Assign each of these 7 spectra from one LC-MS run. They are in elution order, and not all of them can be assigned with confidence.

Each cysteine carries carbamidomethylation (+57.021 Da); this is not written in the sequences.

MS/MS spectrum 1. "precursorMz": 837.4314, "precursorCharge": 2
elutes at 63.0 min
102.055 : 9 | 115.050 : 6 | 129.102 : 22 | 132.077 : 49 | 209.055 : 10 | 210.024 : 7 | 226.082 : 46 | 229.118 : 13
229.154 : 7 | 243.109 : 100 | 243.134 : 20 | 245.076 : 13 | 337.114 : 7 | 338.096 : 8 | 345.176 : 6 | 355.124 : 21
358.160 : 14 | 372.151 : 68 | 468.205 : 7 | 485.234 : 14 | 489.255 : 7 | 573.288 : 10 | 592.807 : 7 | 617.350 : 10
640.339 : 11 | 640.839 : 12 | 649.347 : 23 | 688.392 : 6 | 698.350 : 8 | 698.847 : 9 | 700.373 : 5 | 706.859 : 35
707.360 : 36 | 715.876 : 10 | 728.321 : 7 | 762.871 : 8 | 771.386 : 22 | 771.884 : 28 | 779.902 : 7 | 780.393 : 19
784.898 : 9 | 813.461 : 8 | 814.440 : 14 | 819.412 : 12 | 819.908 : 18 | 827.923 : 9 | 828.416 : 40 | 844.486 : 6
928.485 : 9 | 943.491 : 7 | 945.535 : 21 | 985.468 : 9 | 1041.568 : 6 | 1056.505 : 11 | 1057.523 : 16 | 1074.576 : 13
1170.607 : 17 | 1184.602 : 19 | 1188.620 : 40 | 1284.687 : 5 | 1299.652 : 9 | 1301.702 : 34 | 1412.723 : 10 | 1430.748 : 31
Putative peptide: NQELNETRAKLDEL with an M+1 precursor
Match probability: 99%
Fragment ions: 102.055 (E immonium), 226.082 (b2-NH3), 229.118 (internal LD), 243.109 (b2), 243.134 (y2-H2O), 245.076 (internal DE), 355.124 (b3-NH3), 358.160 (y3-H2O), 372.151 (b3), 468.205 (b4-NH3), 485.234 (b4), 489.255 (y4), 592.807 (b10^2), 617.350 (y5), 640.339 (b11-H2O^2), 640.839 (b11-NH3^2), 649.347 (b11^2), 688.392 (y6), 698.350 (b12-NH3^2), 698.847 (b12-NH3^2 M+1), 706.859 (b12^2), 707.360 (y12-NH3^2), 715.876 (y12^2), 728.321 (b6), 762.871 (b13-NH3^2), 771.386 (b13^2), 771.884 (b13^2 M+1), 779.902 (y13^2), 827.923 (precursor-H2O^2), 828.416 (precursor-NH3^2), 844.486 (y7), 945.535 (y8), 985.468 (b8), 1056.505 (b9), 1074.576 (y9), 1170.607 (y10-H2O), 1184.602 (b10), 1188.620 (y10), 1284.687 (y11-NH3), 1301.702 (y11), 1412.723 (b12), 1430.748 (y12)

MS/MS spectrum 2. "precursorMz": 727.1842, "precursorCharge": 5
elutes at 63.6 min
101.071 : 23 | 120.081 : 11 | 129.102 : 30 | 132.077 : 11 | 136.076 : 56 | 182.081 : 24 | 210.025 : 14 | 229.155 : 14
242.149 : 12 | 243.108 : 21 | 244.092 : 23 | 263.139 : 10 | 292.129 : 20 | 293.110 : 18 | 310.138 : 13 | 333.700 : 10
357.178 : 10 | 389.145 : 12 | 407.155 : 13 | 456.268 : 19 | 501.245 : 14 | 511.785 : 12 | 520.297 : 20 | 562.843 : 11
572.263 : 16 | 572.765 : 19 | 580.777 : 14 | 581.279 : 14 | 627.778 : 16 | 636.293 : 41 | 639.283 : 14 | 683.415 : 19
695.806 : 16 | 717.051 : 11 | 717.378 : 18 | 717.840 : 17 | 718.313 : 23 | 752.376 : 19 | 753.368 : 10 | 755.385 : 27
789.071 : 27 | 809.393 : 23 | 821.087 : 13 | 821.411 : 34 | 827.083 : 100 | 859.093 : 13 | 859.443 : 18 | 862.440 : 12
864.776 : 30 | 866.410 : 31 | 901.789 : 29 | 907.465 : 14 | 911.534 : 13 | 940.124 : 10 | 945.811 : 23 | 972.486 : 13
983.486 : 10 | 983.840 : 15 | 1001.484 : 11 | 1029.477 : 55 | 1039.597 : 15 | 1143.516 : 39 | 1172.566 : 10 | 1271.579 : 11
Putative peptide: KKANLQIDQINTDLN(deam)LERSHAQKNENARQQL
Match probability: 20%
Not ruled out: KKANLQIDQIN(deam)TDLNLERSHAQKNENARQQL [15%]; KKANLQIDQINTDLNLERSHAQKNENARQQL with an M+1 precursor [15%]; KKANLQIDQINTDLNLERSHAQ(deam)KNENARQQL [5%]; none of these [45%]
Deamidation and a 13C precursor both add about 1 Da.
Fragment ions (top candidate): 101.071 (Q immonium), 129.102 (b2^2), 242.149 (y2-H2O), 333.700 (b6-NH3^2), 456.268 (b8^2), 511.785 (b9-NH3^2), 520.297 (b9^2), 683.415 (b6), 717.378 (y18^3), 753.368 (y13-H2O^2), 911.534 (b8), 972.486 (y8), 983.840 (y25^3), 1039.597 (b9)

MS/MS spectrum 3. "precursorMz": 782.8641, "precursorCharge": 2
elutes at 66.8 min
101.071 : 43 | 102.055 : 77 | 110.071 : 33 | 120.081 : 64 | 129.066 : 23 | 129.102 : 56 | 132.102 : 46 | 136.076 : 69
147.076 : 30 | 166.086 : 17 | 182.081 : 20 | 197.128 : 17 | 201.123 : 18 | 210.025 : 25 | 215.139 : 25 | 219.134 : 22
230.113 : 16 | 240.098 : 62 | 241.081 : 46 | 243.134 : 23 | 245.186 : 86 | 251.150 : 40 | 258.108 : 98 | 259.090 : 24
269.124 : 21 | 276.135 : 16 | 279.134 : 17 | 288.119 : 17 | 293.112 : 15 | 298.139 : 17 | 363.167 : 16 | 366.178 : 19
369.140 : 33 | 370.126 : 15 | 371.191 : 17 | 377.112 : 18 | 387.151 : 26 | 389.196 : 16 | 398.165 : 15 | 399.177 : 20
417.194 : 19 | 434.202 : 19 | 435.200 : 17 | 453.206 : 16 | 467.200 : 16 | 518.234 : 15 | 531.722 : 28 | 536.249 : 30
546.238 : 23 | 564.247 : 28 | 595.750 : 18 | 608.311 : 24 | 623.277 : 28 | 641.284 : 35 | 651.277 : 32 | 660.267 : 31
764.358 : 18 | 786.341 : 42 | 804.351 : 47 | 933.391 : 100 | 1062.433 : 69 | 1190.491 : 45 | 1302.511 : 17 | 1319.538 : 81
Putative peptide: LHDSTSYEEQELL with an M+1 precursor
Match probability: 99%
Fragment ions: 101.071 (Q immonium), 102.055 (E immonium), 110.071 (H immonium), 132.102 (y1), 136.076 (Y immonium), 215.139 (internal EL-CO), 230.113 (internal EQ-CO), 240.098 (internal EQ-H2O), 241.081 (internal EE-H2O), 243.134 (internal EL), 245.186 (y2), 251.150 (b2), 258.108 (internal EQ), 259.090 (internal EE), 293.112 (internal YE), 366.178 (b3), 369.140 (internal EEQ-H2O), 371.191 (internal QEL), 387.151 (internal EEQ), 435.200 (b4-H2O), 453.206 (b4), 467.200 (b8^2), 531.722 (b9^2), 536.249 (b5-H2O), 595.750 (b10^2), 623.277 (b6-H2O), 641.284 (b6), 660.267 (b11^2), 786.341 (b7-H2O), 804.351 (b7), 933.391 (b8), 1062.433 (b9), 1190.491 (b10), 1302.511 (b11-NH3), 1319.538 (b11)

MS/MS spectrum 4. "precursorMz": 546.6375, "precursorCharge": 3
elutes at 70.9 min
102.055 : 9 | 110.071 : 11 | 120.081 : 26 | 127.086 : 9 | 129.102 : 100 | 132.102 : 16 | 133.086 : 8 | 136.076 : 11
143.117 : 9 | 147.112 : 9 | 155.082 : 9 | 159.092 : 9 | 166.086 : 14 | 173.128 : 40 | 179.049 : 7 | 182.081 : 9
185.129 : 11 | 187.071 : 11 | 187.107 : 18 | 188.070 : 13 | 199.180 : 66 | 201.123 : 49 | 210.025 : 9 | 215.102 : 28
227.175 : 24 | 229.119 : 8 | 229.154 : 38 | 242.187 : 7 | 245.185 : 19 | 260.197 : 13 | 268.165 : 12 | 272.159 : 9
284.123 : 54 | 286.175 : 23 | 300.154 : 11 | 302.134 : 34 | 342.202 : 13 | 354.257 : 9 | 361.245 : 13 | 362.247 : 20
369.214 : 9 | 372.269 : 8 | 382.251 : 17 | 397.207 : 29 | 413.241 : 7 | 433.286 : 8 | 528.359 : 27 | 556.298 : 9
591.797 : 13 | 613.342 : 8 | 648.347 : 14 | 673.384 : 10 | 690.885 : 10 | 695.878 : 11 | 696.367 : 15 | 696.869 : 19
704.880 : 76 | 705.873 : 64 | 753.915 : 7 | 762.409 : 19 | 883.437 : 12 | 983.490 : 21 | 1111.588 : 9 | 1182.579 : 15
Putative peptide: LLDALKNNRPSEGPL with an M+1 precursor
Match probability: 99%
Fragment ions: 102.055 (E immonium), 132.102 (y1), 199.180 (a2), 227.175 (b2), 229.154 (y2), 268.165 (y3-H2O), 284.123 (internal EGP), 286.175 (y3), 300.154 (internal LDA), 342.202 (b3), 397.207 (y4-H2O), 413.241 (b4), 556.298 (y10^2), 648.347 (y12^2), 695.878 (b13-H2O^2), 696.367 (b13-NH3^2), 696.869 (y13-H2O^2), 704.880 (b13^2), 705.873 (y13^2), 762.409 (y14^2), 983.490 (y9), 1111.588 (y10)

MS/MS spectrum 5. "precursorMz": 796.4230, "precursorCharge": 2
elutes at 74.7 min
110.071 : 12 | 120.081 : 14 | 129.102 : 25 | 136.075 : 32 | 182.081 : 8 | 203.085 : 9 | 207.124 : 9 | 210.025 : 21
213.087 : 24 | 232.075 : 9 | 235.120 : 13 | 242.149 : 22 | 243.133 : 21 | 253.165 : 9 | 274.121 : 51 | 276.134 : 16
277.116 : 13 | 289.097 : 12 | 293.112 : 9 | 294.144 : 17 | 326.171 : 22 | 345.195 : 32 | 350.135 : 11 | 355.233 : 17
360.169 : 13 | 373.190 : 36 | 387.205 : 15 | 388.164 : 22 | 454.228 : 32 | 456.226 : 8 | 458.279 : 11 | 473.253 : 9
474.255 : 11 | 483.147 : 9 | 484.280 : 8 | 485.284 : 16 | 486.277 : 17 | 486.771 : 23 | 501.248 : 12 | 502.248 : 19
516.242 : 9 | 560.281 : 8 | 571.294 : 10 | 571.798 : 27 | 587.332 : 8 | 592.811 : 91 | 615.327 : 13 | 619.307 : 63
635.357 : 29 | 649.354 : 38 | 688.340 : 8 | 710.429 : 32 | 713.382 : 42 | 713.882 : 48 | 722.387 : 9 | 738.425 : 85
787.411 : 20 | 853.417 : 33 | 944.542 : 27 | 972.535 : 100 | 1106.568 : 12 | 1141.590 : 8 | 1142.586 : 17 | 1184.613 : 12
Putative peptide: IRSQPGVPHPDIQF with an M+1 precursor
Match probability: 90%
Fragment ions: 110.071 (H immonium), 120.081 (F immonium), 207.124 (internal PH-CO), 213.087 (internal PD), 235.120 (internal PH), 242.149 (internal IQ), 253.165 (b2-NH3), 276.134 (y2-H2O), 277.116 (y2-NH3), 294.144 (y2), 326.171 (internal PDI), 454.228 (internal PDIQ), 485.284 (b4), 486.771 (b9^2), 560.281 (internal PHPDI), 592.811 (b11^2), 619.307 (y5), 649.354 (b12^2), 688.340 (internal PHPDIQ), 710.429 (a7), 713.382 (b13^2), 713.882 (b13^2 M+1), 738.425 (b7), 787.411 (precursor-NH3^2), 853.417 (y7), 944.542 (a9), 972.535 (b9), 1106.568 (y10), 1184.613 (b11)

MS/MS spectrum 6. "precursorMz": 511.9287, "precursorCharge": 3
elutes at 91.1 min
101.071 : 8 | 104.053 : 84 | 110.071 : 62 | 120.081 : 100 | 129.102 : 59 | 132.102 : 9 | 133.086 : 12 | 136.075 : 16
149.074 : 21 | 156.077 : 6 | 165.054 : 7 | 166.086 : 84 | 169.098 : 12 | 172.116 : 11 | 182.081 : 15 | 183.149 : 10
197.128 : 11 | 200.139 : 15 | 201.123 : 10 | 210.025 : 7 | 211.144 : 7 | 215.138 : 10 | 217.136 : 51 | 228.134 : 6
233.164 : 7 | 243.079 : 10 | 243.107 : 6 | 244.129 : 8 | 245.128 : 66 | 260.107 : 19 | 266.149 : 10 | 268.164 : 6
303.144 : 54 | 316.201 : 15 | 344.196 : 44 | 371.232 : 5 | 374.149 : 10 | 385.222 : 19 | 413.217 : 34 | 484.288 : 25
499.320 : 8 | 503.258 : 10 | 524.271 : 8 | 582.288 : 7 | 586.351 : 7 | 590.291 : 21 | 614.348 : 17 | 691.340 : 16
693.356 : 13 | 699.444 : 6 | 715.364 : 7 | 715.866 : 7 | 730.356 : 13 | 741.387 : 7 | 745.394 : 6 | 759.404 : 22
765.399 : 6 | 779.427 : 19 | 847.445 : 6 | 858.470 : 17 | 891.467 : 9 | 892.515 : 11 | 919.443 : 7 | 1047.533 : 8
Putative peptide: MQNIKDITSSIHF
Match probability: 99%
Fragment ions: 101.071 (Q immonium), 104.053 (M immonium), 110.071 (H immonium), 120.081 (F immonium), 166.086 (y1), 197.128 (internal IT-H2O), 200.139 (internal NI-CO), 201.123 (internal SI), 215.138 (internal IT), 228.134 (internal NI), 243.079 (b2-NH3), 243.107 (internal QN), 244.129 (internal KD), 260.107 (b2), 303.144 (y2), 374.149 (b3), 413.217 (b7-H2O^2), 484.288 (internal QNIK), 503.258 (y4), 524.271 (y9^2), 590.291 (y5), 691.340 (y6), 693.356 (y12-NH3^2), 730.356 (b6), 919.443 (y8), 1047.533 (y9)

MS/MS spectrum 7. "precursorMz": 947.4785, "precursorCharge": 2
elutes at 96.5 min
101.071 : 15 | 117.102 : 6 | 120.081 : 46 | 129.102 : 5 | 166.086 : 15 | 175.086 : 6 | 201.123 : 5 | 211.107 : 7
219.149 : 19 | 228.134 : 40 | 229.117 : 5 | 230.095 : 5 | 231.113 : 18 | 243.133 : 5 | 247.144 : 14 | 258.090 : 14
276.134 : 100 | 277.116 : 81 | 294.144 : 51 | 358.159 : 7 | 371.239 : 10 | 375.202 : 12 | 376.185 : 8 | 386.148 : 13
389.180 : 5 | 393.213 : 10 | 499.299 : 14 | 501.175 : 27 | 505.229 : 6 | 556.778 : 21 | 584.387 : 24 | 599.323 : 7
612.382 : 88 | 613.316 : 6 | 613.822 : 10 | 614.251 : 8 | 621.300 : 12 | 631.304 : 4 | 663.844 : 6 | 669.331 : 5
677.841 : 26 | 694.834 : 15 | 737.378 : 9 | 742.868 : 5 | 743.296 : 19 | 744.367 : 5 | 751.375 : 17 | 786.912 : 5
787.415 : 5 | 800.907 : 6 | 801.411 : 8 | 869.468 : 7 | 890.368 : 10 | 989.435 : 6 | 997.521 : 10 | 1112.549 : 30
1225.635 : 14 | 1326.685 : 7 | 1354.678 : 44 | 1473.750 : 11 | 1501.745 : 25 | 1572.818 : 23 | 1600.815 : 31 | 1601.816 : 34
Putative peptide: ITRAGLPCQDLEFVQF
Match probability: 99%
Fragment ions: 101.071 (Q immonium), 120.081 (F immonium), 166.086 (y1), 201.123 (internal DL-CO), 219.149 (internal FV-CO), 228.134 (internal VQ), 229.117 (internal DL), 230.095 (internal PC-CO), 243.133 (internal LE), 247.144 (internal FV), 258.090 (internal PC), 276.134 (y2-H2O), 277.116 (y2-NH3), 294.144 (y2), 358.159 (internal DLE), 371.239 (b3), 375.202 (y3-H2O), 376.185 (y3-NH3), 386.148 (internal PCQ), 393.213 (y3), 499.299 (b5), 501.175 (internal PCQD), 505.229 (internal DLEF), 556.778 (b10^2), 584.387 (a6), 612.382 (b6), 613.316 (b11^2), 677.841 (b12^2), 742.868 (b13-NH3^2), 743.296 (internal PCQDLE), 751.375 (b13^2), 800.907 (b14^2), 801.411 (b14^2 M+1), 869.468 (b8), 997.521 (b9), 1112.549 (b10), 1225.635 (b11), 1326.685 (a12), 1354.678 (b12), 1473.750 (a13), 1501.745 (b13), 1572.818 (a14), 1600.815 (b14), 1601.816 (b14 M+1)

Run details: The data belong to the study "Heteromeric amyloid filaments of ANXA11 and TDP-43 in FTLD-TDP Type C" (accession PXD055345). Sample species: Homo sapiens. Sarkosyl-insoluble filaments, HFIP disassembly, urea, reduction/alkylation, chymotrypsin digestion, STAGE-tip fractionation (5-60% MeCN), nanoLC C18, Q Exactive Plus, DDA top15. Recorded for this sample: material: prefrontal cortex, sarkosyl-insoluble filament extract; clinical group: FTLD-TDP type C; extract: sarkosyl-insoluble, chymotrypsin digest; fraction: 1. Enzyme: chymotrypsin. MS/MS on Q Exactive Plus, fragmentation by HCD.